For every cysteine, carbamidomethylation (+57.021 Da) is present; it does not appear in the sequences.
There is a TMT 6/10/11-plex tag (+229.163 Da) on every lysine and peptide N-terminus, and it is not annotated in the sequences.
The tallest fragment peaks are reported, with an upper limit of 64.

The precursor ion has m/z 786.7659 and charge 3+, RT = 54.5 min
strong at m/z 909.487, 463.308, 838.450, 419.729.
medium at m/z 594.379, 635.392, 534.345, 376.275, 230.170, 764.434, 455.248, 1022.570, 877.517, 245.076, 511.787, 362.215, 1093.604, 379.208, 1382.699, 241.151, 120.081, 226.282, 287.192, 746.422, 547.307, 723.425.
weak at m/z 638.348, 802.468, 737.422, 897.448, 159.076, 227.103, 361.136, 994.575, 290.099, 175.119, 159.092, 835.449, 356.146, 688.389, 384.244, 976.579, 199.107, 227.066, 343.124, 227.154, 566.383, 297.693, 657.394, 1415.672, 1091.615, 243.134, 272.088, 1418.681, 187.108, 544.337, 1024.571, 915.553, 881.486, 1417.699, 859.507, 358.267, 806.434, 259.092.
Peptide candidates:
1) GPPIEDAIASSDVLETASK: 0.99
PTMs: only the fixed ones
Molecular formula: C97[13C]8H174N22[15N]2O36
Theoretical neutral mass: 2357.2732 Da
Intensity explained: 66%
Protein: HBS1-like protein (HBS1L, Q9Y450)
Position in protein: 196-214
Protein's organism: Homo sapiens
Identified fragments: {"159.076": "internal AS", "227.066": "internal ED-H2O", "230.170": "cleaved tag", "243.134": "internal IE", "245.076": "internal ED", "272.088": "internal SSD-H2O", "287.192": "b1", "290.099": "internal SSD", "358.267": "y1-H2O", "361.136": "internal ASSD", "376.275": "y1", "384.244": "b2", "463.308": "y2", "534.345": "y3", "566.383": "a4", "594.379": "b4", "635.392": "y4", "723.425": "b5", "746.422": "y5-H2O", "764.434": "y5", "838.450": "b6", "859.507": "y6-H2O", "877.517": "y6", "881.486": "a7", "909.487": "b7", "976.579": "y7", "994.575": "a8", "1022.570": "b8", "1091.615": "y8", "1093.604": "b9", "1382.699": "b12"}

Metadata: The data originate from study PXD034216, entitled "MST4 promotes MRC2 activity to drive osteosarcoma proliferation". Origin (species): Homo sapiens. Experimental condition: strain: SaOS-2; material: osteosarcoma cells; tmt mix: MST4 overexpression and empty vector control, three replicates each. The protease used was trypsin. MS2 spectra: HCD, acquired on Orbitrap Fusion.